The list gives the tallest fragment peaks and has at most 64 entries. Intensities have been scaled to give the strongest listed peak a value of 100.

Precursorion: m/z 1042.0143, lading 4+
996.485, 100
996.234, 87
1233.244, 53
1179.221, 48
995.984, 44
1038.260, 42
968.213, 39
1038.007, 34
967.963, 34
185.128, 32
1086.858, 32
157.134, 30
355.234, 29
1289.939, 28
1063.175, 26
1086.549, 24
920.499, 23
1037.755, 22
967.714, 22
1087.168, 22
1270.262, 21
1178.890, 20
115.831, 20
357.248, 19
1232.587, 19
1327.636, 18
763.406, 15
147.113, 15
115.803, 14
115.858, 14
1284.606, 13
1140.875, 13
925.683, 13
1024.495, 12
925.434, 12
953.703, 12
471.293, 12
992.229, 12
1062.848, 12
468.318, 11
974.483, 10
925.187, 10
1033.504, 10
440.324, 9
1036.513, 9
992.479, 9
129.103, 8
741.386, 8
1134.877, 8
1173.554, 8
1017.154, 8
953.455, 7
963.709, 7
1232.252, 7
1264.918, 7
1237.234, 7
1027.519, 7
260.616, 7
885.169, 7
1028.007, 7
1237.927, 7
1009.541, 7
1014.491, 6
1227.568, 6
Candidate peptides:
* AIIGLYNYAHEMTHGASDREYPRLGQMIVDYENPLK: 90%
Modified residues: none
Bond coverage: 12 of 35
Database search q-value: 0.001
Neutral mass: 4164.028 Da
Peak assignments: 147.113 y1, 357.248 y3, 471.293 y4, 763.406 y6, 1017.154 y26+++, 1062.848 y27+++, 1140.875 y29+++, 1178.890 y30+++, 1233.244 y31+++, 1289.939 y33+++, 967.714 y33++++, 1327.636 y34+++, 995.984 y34++++, 185.128 b2, 355.234 b4, 468.318 b5, 1134.877 b30+++, 1232.252 b32+++, 1270.262 b33+++, 129.103 y1-H2O, 157.134 a2, 440.324 a5, 1037.755 prec-NH3++++, 967.963 y33++++ isotope, 968.213 y33++++ 2nd isotope, 996.234 y34++++ isotope, 996.485 y34++++ 2nd isotope, 1038.007 prec-NH3++++ isotope, 1038.260 prec-NH3++++ 2nd isotope, 1063.175 y27+++ isotope, 1179.221 y30+++ isotope, 1232.587 b32+++ isotope

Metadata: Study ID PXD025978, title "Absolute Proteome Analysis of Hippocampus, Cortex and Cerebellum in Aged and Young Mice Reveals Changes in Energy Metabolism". Species sampled: Mus musculus. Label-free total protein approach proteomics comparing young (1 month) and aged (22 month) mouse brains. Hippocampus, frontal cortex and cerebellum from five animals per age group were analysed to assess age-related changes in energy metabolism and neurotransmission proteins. Conditions of this sample: strain: C57BL/10J; extract: SDS lysate, MED FASP LysC and trypsin digest. The proteins underwent trypsin digestion. Instrument = Q Exactive HF; fragmentation = HCD.